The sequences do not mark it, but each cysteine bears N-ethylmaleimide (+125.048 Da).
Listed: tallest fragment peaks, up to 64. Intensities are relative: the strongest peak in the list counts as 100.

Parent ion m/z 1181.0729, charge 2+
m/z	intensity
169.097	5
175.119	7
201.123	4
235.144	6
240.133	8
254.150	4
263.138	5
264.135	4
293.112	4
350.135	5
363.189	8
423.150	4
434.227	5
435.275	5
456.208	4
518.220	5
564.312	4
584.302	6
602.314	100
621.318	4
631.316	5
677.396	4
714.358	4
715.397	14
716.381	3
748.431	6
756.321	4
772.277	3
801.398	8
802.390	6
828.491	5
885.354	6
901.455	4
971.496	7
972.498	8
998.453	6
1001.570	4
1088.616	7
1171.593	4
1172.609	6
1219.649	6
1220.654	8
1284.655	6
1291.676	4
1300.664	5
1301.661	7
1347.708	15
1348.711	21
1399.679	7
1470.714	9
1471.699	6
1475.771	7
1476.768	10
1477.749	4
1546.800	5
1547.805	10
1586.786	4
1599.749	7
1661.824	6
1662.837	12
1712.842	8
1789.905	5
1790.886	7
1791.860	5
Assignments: y3 at 363.189, y4 at 434.227, y6 at 602.314, y7 at 715.397, y8 at 828.491, y11 at 1284.655, y12 at 1399.679, y13 at 1470.714, y14 at 1599.749, y15 at 1712.842, b2 at 263.138, y6-H2O at 584.302, b5-H2O at 518.220, b6-H2O at 631.316, a2 at 235.144, int PAA at 240.133, int YEG at 350.135, int PAASE at 456.208
First choice: VYEGSILEADCDILIPAASEK
Estimated confidence: 90%
Precursor mass error: -6.1 ppm
Bond coverage: 11 of 20
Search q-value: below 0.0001
Protein's organism: Rattus norvegicus
Precursor neutral mass: 2360.131 Da
Residues whose order the peaks leave open: V1-Y2, E3-I6, C11-I13, P16-A17, S19-K21

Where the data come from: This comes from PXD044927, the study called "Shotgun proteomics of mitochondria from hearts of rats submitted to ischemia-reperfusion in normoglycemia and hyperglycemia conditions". The origin of the sample is Rattus norvegicus. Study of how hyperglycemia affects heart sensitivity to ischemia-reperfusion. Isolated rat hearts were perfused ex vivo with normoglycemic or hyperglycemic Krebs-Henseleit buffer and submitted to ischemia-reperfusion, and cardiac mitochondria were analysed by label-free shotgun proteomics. Sample details: material: cardiac mitochondria; treatment: ex vivo ischemia-reperfusion; medium: hyperglycemic Krebs-Henseleit buffer. Proteolytic enzyme: trypsin. The mass spectrometer used for acquisition was Q Exactive HF.